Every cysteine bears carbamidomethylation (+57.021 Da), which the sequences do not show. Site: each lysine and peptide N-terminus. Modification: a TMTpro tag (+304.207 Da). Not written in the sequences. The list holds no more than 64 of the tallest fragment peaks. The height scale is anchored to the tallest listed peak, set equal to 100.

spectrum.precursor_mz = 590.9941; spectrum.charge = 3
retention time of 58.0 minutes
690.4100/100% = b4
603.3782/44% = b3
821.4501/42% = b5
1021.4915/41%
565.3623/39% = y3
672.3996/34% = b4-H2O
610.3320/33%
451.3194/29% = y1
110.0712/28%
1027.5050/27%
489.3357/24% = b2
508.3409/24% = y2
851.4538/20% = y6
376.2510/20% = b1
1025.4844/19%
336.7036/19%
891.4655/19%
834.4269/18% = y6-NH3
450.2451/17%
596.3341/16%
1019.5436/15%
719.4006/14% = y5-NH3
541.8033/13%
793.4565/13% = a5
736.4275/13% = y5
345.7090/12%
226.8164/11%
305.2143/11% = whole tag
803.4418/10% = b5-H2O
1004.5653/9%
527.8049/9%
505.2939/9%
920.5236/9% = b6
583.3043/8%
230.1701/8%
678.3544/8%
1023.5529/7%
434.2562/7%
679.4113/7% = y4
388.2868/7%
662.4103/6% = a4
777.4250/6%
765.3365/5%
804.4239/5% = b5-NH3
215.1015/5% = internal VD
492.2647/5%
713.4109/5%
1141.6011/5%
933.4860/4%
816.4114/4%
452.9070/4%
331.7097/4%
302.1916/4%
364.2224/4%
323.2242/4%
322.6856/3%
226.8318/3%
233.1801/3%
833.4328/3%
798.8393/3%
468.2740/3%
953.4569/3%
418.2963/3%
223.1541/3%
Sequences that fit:
1. ALNSMVDGNGGK | near certain
Monoisotopic mass: 1769.9591 Da | Bonds covered: 11 of 11 | Residues the ladder does not order: none

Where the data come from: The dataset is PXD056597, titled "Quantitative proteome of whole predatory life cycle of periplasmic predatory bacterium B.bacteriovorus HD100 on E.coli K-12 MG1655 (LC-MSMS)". Sample: Bdellovibrio bacteriovorus HD100. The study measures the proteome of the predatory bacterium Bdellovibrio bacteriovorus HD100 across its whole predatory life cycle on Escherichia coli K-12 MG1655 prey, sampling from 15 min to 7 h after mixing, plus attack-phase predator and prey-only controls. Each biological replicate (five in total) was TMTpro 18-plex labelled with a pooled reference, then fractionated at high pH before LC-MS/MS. Sample conditions: strain: HD100 and K-12 MG1655; material: cell pellet; genotype: wild type; medium: Ca/HEPES buffer. Proteolysis: trypsin. Instrument used: Orbitrap Fusion Lumos.